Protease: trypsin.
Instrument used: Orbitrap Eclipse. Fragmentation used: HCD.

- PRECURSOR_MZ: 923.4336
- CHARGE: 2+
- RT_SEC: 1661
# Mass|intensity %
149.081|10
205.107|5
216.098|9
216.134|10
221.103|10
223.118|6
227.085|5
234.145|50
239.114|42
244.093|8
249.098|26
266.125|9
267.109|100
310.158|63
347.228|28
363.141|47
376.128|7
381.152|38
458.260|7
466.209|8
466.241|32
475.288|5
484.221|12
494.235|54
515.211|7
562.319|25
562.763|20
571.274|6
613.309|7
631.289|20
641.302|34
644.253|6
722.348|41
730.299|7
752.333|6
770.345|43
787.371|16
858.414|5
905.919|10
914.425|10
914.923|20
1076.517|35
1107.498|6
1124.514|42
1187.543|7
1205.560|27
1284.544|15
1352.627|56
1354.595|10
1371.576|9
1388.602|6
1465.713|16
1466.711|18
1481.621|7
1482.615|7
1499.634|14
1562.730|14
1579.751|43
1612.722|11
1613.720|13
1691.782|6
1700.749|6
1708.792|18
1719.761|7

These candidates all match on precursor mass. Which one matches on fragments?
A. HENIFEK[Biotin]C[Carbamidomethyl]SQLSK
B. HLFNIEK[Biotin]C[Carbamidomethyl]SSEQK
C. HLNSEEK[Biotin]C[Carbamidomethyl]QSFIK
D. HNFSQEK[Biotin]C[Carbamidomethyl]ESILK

Select A (HENIFEK[Biotin]C[Carbamidomethyl]SQLSK). The b and y ions that match come to 22 for A, 1 for B, 1 for C and 1 for D.

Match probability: 90%
Annotated peaks:
ion	m/z
y2	234.145
y3	347.228
y4	475.288
y5	562.319
y6	722.348
y7	1076.517
y8	1205.560
y9	1352.627
y10	1465.713
y11	1579.751
y12	1708.792
b2	267.109
b3	381.152
b4	494.235
b5	641.302
b6	770.345
b7	1124.514
b7(2+)	562.763
b8	1284.544
b9	1371.576
b10	1499.634
b11	1612.722
y2-18	216.134
y4-17	458.260
y8-18	1187.543
y11-17	1562.730
y12-17	1691.782
b2-18	249.098
b3-18	363.141
b6-18	752.333
b7-17	1107.498
b10-18	1481.621
b10-17	1482.615
a2	239.114
a4	466.241
a5	613.309
prec-18(2+)	914.425
prec-17(2+)	914.923
SQ internal	216.098
EN internal	244.093
C[Carbamidomethyl]SQ internal	376.128
EK[Biotin]-18 internal	466.209
EK[Biotin] internal	484.221
K[Biotin]C[Carbamidomethyl] internal	515.211
FEK[Biotin] internal	631.289
EK[Biotin]C[Carbamidomethyl] internal	644.253
K[Biotin]C[Carbamidomethyl]SQ internal	730.299
y10 iso1	1466.711
b11 iso1	1613.720